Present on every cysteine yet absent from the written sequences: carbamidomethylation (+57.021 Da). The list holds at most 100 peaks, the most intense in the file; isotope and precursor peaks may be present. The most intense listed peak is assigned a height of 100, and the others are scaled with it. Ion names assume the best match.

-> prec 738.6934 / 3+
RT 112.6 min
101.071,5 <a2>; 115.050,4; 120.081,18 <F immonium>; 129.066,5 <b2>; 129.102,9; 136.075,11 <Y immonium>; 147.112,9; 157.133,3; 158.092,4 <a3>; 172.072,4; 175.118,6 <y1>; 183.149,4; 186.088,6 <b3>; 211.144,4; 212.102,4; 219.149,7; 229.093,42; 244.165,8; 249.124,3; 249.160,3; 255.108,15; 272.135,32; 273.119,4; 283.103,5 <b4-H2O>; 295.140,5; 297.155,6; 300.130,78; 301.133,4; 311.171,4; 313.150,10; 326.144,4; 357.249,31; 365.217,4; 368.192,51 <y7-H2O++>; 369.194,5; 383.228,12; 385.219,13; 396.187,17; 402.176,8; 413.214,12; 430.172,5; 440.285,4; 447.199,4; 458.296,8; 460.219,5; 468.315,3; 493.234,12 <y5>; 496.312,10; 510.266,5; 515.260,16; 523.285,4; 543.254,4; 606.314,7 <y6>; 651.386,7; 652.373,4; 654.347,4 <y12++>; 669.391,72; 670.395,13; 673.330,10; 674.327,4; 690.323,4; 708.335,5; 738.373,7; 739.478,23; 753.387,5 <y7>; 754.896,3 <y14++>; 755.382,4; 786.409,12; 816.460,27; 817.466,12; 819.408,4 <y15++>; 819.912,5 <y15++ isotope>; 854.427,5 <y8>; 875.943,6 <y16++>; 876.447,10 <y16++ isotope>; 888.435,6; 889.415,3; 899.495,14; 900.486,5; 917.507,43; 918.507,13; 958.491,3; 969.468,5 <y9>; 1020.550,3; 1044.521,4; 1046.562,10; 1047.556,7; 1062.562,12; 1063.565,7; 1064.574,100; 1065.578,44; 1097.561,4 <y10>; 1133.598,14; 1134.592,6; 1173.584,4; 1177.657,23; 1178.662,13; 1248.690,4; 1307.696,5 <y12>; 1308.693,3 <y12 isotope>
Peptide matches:
  GAGDYLENSPLKDTFLGSSSR - 99%
Calculated monoisotopic mass: 2213.0600 Da; Precursor error: -0.8 ppm; Intensity explained: 16%; Bond coverage: 13 of 20; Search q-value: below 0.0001; From protein: Cytochrome P450 (DPMN_097583, A0A9D4LC01)
Probably mixed in: GGNAIFTFPNTPIK [z=2] - b2 115.05, y1 147.11, b3 229.09, b4 300.13, y3 357.25, b5 413.21, y4 458.30, y6 669.39, y7 816.46, y8 917.51, y9 1064.57, y10 1177.66, y11 1248.69

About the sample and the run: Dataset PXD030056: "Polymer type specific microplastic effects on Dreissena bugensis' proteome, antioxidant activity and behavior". The sample originates from Dreissena rostriformis bugensis. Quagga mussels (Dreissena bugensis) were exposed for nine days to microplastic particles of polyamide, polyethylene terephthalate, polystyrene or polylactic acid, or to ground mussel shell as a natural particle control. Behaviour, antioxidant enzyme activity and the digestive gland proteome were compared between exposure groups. Sample details: material: digestive gland. The proteins underwent trypsin digestion. MS used: Q Exactive HF-X.